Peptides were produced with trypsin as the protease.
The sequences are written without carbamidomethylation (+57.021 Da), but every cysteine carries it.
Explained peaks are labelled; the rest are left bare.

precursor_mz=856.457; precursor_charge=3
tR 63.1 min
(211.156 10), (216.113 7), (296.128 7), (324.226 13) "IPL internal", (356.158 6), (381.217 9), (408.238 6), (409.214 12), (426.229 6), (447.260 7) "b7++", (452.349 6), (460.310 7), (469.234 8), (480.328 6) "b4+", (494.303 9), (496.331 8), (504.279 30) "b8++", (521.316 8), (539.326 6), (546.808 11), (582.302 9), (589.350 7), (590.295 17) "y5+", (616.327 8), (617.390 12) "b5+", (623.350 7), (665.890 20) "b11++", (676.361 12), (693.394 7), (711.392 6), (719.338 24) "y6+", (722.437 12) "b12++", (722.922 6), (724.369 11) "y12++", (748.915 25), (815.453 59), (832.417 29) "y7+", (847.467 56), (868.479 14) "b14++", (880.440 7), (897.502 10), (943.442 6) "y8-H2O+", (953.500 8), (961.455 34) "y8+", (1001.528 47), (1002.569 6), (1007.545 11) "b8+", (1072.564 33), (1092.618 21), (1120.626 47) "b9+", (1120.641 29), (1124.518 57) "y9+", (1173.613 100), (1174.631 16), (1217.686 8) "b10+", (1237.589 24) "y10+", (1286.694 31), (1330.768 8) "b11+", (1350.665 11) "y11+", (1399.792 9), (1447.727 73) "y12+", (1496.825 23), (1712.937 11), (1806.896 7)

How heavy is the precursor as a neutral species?
Neutral mass = 3 × (m/z − 1.00728) = 2566.349 Da.

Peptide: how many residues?
The peptide is 21 residues long.

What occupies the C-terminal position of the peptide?
The residue is arginine (R).

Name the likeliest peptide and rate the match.
* RIPLHFENIPLLYEIETAENR [high]
Probably mixed in: QSPLITAWPEELISK [z=2] - y4+ 460.310, y7+ 815.453, y8+ 1001.528, y9+ 1072.564, y10+ 1173.613, y11+ 1286.694, y12+ 1399.792